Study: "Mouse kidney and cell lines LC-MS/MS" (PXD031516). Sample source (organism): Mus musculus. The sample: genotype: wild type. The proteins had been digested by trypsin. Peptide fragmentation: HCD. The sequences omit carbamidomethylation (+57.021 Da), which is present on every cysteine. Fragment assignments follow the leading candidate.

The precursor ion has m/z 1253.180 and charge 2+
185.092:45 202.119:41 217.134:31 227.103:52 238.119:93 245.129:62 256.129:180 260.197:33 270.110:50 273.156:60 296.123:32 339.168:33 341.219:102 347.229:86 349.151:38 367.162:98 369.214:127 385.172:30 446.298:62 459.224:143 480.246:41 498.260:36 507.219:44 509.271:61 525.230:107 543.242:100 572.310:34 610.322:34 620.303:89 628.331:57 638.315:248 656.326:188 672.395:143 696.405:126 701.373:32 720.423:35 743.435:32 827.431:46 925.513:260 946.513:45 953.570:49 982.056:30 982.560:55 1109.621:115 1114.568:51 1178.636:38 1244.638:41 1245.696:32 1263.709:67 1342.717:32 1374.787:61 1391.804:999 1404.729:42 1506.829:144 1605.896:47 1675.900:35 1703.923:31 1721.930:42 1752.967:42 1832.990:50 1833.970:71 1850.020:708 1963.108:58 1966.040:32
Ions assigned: 260.197 is y(2); 347.229 is y(3); 446.298 is y(4); 672.395 is y(6); 743.435 is y(7); 953.570 is y(9); 1391.804 is y(13); 696.405 is y(13)++; 1506.829 is y(14); 1605.896 is y(15); 1752.967 is y(16); 1850.020 is y(17); 925.513 is y(17)++; 1963.108 is y(18); 982.056 is y(18)++; 1109.621 is y(21)++; 385.172 is b(4); 543.242 is b(6); 656.326 is b(7); 1374.787 is y(13)-NH3; 1832.990 is y(17)-NH3; 270.110 is b(3)-H2O; 367.162 is b(4)-H2O; 525.230 is b(6)-H2O; 638.315 is b(7)-H2O; 1114.568 is b(22)-H2O++; 628.331 is a(7); 185.092 is internal PS; 217.134 is internal PF-CO; 227.103 is internal EP; 238.119 is internal PSA-H2O; 245.129 is internal PF; 256.129 is internal PSA; 369.214 is internal PSAL; 459.224 is internal PFVD; 982.560 is y(18)++ 13C
Possible identities: {"GTEPSALPFVDPNARPLAPEVSIK": "90%"}
Modified residues: none
Theoretical neutral mass: 2504.3275 Da
Species: Mus musculus
Neutral mass: 2504.345 Da